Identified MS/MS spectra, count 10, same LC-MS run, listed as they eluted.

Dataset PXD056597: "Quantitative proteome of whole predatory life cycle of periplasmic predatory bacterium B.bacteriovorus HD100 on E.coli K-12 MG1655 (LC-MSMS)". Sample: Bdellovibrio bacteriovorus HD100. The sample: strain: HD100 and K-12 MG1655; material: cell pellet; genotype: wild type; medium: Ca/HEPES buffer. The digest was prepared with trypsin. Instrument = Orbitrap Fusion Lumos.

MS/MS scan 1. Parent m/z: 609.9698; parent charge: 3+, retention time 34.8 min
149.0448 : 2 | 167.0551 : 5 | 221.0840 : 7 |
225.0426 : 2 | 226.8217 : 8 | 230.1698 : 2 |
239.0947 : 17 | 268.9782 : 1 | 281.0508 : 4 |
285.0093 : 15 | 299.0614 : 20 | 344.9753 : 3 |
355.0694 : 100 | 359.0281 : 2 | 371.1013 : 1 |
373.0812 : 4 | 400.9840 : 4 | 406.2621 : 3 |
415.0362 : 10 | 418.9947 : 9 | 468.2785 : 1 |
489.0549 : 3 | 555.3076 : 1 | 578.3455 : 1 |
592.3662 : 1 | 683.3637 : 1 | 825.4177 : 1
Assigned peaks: b1 468.2785 | b2 555.3076 | b3 683.3637 | y7-64 825.4177
Peptide call: (tmtpro)-YSQQQLM(ox)ETSHR (90%)
Mods: a TMTpro tag on the N-terminus and oxidation on M7; Chemical formula: C70[13C]7H123N21[15N]2O26S; Precursor mass error: -1.6 ppm; Matched intensity: 2%; Residues the ladder does not order: Q4-R12

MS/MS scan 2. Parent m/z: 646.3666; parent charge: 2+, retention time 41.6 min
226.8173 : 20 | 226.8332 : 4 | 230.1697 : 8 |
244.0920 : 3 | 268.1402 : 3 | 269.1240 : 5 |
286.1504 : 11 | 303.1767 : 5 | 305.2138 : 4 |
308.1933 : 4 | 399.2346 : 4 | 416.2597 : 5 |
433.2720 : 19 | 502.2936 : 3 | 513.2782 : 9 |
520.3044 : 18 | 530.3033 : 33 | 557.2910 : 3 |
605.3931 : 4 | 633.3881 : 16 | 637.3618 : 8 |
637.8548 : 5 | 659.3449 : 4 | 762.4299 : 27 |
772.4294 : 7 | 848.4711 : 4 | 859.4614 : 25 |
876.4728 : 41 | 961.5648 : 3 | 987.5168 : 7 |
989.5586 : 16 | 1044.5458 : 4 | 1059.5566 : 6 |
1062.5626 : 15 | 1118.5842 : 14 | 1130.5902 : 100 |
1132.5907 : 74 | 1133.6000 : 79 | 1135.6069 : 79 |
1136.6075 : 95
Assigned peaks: y2 303.1767 | y3 416.2597 | y4 530.3033 | y5 659.3449 | y6 772.4294 | y7 859.4614 | b1 433.2720 | b2 520.3044 | b3 633.3881 | b4 762.4299 | b5 876.4728 | b6 989.5586 | y2-17 286.1504 | y3-17 399.2346 | y4-17 513.2782 | b2-18 502.2936 | a3 605.3931 | a6 961.5648 | precursor-18^2 637.3618 | precursor-17^2 637.8548 | cleaved tag 305.2138
Peptide call: (tmtpro)-QSLENIQR (99%)
Mods: a TMTpro tag on the N-terminus; Chemical formula: C48[13C]7H95N15[15N]2O18; Precursor mass error: -2.3 ppm; Matched intensity: 34%; Residues the ladder does not order: Q7-R8

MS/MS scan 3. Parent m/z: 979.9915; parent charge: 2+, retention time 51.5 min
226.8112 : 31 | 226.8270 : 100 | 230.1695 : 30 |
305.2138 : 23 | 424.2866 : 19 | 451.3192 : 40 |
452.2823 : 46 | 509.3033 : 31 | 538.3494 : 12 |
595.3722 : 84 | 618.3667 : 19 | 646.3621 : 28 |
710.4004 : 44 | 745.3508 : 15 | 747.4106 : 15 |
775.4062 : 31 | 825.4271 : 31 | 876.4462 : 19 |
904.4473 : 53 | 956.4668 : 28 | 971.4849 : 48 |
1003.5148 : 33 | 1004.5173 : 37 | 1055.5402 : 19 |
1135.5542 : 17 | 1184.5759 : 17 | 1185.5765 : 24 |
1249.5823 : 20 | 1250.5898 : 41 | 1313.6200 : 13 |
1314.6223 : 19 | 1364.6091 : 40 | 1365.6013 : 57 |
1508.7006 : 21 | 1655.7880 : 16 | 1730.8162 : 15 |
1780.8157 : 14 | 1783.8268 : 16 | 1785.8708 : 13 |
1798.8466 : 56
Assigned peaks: y1 451.3192 | y2 538.3494 | y3 595.3722 | y4 710.4004 | y5 825.4271 | y6 956.4668 | y7 1055.5402 | y8 1184.5759 | y9 1313.6200 | b1 452.2823 | b2 509.3033 | b3 646.3621 | b4 775.4062 | b5 904.4473 | b6 1003.5148 | b8 1249.5823 | b9 1364.6091 | y11-18^2 745.3508 | a1 424.2866 | a3 618.3667 | a4 747.4106 | a5 876.4462 | precursor-17^2 971.4849 | cleaved tag 305.2138 | b6 13C 1004.5173 | y8 13C 1185.5765 | y9 13C 1314.6223 | b9 13C 1365.6013
Peptide call: (tmtpro)-FGHEEVMDDGSK(tmtpro) (99%)
Mods: a TMTpro tag on the N-terminus and a TMTpro tag on K12; Chemical formula: C72[13C]14H133N17[15N]4O28S; Precursor mass error: -0.8 ppm; Matched intensity: 70%; Residues the ladder does not order: none

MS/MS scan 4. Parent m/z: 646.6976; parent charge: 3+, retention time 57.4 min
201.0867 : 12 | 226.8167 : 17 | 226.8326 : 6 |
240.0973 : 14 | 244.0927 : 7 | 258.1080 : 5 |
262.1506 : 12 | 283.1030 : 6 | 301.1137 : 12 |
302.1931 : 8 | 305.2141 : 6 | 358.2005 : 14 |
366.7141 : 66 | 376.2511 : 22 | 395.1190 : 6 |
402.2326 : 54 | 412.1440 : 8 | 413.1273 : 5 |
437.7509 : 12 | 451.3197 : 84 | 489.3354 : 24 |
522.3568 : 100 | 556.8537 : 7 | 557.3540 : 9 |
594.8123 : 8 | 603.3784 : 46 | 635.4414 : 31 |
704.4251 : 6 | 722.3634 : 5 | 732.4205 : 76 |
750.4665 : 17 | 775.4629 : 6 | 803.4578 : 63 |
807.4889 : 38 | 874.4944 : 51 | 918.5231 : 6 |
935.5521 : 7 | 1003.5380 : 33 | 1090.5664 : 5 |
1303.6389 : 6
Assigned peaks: y1 451.3197 | y2 522.3568 | y3 635.4414 | y4 750.4665 | y5 807.4889 | y6 935.5521 | b1 376.2511 | b2 489.3354 | b3 603.3784 | b4 732.4205 | b5 803.4578 | b6 874.4944 | b7 1003.5380 | b10 1303.6389 | y6-17 918.5231 | a4 704.4251 | a5 775.4629 | internal-EA 201.0867 | internal-EQ-18 240.0973 | internal-NE 244.0927 | internal-EQ 258.1080 | internal-QGD 301.1137 | cleaved tag 305.2141
Peptide call: (tmtpro)-ALNEAAEQGDLAK(tmtpro) (99%)
Mods: a TMTpro tag on the N-terminus and a TMTpro tag on K13; Chemical formula: C71[13C]14H142N18[15N]4O28; Precursor mass error: -0.3 ppm; Matched intensity: 73%; Residues the ladder does not order: none

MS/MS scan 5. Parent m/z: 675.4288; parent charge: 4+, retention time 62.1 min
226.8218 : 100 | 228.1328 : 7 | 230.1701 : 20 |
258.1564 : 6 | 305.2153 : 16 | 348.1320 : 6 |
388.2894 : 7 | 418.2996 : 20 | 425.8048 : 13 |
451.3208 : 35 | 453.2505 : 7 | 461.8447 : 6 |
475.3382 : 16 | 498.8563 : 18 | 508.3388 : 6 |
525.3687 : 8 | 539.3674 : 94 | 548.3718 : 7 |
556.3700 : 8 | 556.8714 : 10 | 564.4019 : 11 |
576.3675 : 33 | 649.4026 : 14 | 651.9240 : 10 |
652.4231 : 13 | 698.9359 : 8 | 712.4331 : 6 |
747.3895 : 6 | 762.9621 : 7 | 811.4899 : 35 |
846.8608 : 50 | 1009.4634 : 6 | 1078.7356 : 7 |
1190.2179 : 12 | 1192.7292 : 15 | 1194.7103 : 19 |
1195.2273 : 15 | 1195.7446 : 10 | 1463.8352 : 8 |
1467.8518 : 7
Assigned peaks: y1 451.3208 | y2 564.4019 | y3^2 498.8563 | y4^2 556.3700 | y6^2 649.4026 | y7^2 698.9359 | y8^2 762.9621 | y9^2 811.4899 | b1 418.2996 | b2^2 425.8048 | b3^2 475.3382 | b4^2 539.3674 | b6^2 651.9240 | b11^3 712.4331 | internal-VQ 228.1328 | cleaved tag 305.2153 | y4^2 13C 556.8714 | b6^2 13C 652.4231
Peptide call: (tmtpro)-LK(tmtpro)VQPQVADDK(tmtpro)LK(tmtpro) (99%)
Mods: a TMTpro tag on the N-terminus, a TMTpro tag on K2, a TMTpro tag on K11 and a TMTpro tag on K13; Chemical formula: C98[13C]28H216N22[15N]8O32; Precursor mass error: -1.4 ppm; Matched intensity: 48%; Residues the ladder does not order: A8-D9

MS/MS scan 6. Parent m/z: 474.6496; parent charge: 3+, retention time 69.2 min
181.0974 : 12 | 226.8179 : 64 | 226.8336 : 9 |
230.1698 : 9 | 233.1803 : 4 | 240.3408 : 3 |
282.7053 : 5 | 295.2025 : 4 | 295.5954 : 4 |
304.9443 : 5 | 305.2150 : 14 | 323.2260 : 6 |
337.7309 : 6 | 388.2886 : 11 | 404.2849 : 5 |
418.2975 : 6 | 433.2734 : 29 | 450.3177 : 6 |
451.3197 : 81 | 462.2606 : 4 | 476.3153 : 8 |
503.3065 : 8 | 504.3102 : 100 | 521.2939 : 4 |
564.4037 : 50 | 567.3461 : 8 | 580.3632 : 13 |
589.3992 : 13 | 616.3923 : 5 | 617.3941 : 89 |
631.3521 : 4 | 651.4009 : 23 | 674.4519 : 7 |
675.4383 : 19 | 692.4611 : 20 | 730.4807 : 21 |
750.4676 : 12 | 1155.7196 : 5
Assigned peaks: y1 451.3197 | y2 564.4037 | y2^2 282.7053 | y3 692.4611 | b1 433.2734 | b2 504.3102 | b3 617.3941 | b4 730.4807 | y3-18 674.4519 | y3-17 675.4383 | a2 476.3153 | a3 589.3992 | cleaved tag 305.2150
Peptide call: (tmtpro)-QALIQLK(tmtpro) (98%)
Mods: a TMTpro tag on the N-terminus and a TMTpro tag on K7; Chemical formula: C53[13C]14H118N12[15N]4O16; Precursor mass error: +0.5 ppm; Matched intensity: 65%; Residues the ladder does not order: none

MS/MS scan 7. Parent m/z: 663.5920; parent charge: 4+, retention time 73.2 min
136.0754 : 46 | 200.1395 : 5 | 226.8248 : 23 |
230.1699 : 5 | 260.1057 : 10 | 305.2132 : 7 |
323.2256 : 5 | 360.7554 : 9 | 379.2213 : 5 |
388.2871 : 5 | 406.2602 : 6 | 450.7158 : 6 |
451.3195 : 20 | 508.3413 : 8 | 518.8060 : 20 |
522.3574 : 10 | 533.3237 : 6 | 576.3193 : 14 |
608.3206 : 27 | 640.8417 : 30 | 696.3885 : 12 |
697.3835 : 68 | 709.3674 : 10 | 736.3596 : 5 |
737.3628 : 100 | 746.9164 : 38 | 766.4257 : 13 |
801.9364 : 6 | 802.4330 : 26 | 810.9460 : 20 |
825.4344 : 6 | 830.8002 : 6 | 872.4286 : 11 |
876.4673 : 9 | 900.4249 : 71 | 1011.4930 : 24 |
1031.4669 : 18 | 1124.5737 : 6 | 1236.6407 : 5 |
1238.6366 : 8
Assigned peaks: y3^2 360.7554 | y6^2 518.8060 | y7^2 576.3193 | y8^2 640.8417 | y9^2 697.3835 | y10^2 746.9164 | y11^2 810.9460 | y12^2 876.4673 | b1 406.2602 | b3 608.3206 | b4 737.3628 | b5 900.4249 | b6 1031.4669 | y11-18^2 801.9364 | y11-17^2 802.4330 | a4 709.3674 | a5 872.4286 | internal-MQ 260.1057 | Y immonium 136.0754 | cleaved tag 305.2132
Peptide call: (tmtpro)-TSDEYMQVLEDNSDK(tmtpro)LR (99%)
Mods: a TMTpro tag on the N-terminus and a TMTpro tag on K15; Chemical formula: C100[13C]14H185N25[15N]4O40S; Precursor mass error: -0.6 ppm; Matched intensity: 75%; Residues the ladder does not order: S2-D3, N12-D14, K15-R17

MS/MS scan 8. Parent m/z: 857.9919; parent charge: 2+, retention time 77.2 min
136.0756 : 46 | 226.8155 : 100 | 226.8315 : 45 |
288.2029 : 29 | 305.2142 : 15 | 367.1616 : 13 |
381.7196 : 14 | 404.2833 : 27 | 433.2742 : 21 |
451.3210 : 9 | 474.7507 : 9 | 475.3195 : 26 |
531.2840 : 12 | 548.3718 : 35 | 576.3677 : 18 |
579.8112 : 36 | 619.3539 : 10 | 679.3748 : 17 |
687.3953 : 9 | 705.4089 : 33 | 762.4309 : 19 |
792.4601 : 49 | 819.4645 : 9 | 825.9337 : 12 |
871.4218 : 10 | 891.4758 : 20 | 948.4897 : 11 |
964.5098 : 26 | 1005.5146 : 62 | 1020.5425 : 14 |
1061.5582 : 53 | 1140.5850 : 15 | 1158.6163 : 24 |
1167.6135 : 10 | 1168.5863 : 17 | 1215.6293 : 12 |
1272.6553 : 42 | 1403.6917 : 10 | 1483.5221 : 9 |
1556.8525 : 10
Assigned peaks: y1 451.3210 | y2 548.3718 | b1 433.2742 | b2 619.3539 | b4 819.4645 | b6 1020.5425 | b7 1167.6135 | y4-17 792.4601 | cleaved tag 305.2142
Peptide call: (tmtpro)-QWSLSNFPK(tmtpro) (99%)
Mods: a TMTpro tag on the N-terminus and a TMTpro tag on K9; Chemical formula: C68[13C]14H125N15[15N]4O20; Precursor mass error: -0.4 ppm; Matched intensity: 18%; Residues the ladder does not order: S3-L4, S5-N6
Looks chimeric with: (tmtpro)-VATEGEGGYMGGPPGDLYVEIR, charge 3, m/z 857.76; its peaks: y2 288.2029 | b2 475.3195 | b3 576.3677 | y5 679.3748 | b4 705.4089 | b5 762.4309 | b6 891.4758 | y8 964.5098 | b8 1005.5146 | y9 1061.5582 | y10 1158.6163 | b9 1168.5863 | y12 1272.6553 | y13 1403.6917

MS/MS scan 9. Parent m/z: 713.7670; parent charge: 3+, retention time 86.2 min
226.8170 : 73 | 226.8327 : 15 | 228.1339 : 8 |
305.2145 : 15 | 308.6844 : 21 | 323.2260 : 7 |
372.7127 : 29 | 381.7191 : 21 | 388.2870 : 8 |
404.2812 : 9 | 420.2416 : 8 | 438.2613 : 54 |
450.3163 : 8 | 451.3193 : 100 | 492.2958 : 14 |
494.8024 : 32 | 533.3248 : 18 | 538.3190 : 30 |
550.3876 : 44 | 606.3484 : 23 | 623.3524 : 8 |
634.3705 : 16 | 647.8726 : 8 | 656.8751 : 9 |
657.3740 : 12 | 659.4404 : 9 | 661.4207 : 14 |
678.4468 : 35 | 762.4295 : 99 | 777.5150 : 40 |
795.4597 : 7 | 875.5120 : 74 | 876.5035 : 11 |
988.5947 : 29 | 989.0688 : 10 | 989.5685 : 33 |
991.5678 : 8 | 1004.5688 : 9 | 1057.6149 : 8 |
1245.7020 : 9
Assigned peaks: y1 451.3193 | y2 550.3876 | y3 678.4468 | y4 777.5150 | b1 420.2416 | b2 533.3248 | b3 634.3705 | b4 762.4295 | b5 875.5120 | b6 988.5947 | y3-17 661.4207 | b7-18 1057.6149 | b9-18 1245.7020 | internal-VQ 228.1339 | cleaved tag 305.2145
Peptide call: (tmtpro)-DITQLISTSVVQVK(tmtpro) (99%)
Mods: a TMTpro tag on the N-terminus and a TMTpro tag on K14; Chemical formula: C83[13C]14H169N19[15N]4O29; Precursor mass error: -0.7 ppm; Matched intensity: 52%; Residues the ladder does not order: S7-V10

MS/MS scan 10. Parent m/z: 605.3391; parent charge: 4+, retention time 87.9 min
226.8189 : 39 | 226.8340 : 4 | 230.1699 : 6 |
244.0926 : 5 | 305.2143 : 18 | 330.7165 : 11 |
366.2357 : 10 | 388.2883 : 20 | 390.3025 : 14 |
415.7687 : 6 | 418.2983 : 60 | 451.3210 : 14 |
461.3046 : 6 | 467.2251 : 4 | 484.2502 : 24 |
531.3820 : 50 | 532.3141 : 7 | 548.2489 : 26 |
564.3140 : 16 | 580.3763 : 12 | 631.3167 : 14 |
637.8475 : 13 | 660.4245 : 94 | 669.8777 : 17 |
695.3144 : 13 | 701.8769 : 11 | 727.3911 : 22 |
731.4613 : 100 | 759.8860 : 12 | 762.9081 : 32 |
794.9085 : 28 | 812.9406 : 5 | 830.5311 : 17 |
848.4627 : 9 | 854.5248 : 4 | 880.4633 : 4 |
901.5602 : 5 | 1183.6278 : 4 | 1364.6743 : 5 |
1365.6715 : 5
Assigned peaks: y4 548.2489 | y5 695.3144 | y6^2 564.3140 | y7^2 637.8475 | y8^2 701.8769 | y10^2 794.9085 | b1 418.2983 | b2 531.3820 | b3 660.4245 | b4 731.4613 | b5 830.5311 | b6 901.5602 | y4-64 484.2502 | y5-64 631.3167 | y6-64^2 532.3141 | y8-64^2 669.8777 | y10-64^2 762.9081 | a1 390.3025 | internal-DQ 244.0926 | internal-FK(tmtpro) 580.3763 | cleaved tag 305.2143
Peptide call: (tmtpro)-IIEAVADQFK(tmtpro)FPM(ox)ER (99%)
Mods: a TMTpro tag on the N-terminus, a TMTpro tag on K10 and oxidation on M13; Chemical formula: C98[13C]14H178N22[15N]4O30S; Precursor mass error: -0.0 ppm; Matched intensity: 75%; Residues the ladder does not order: P12-R15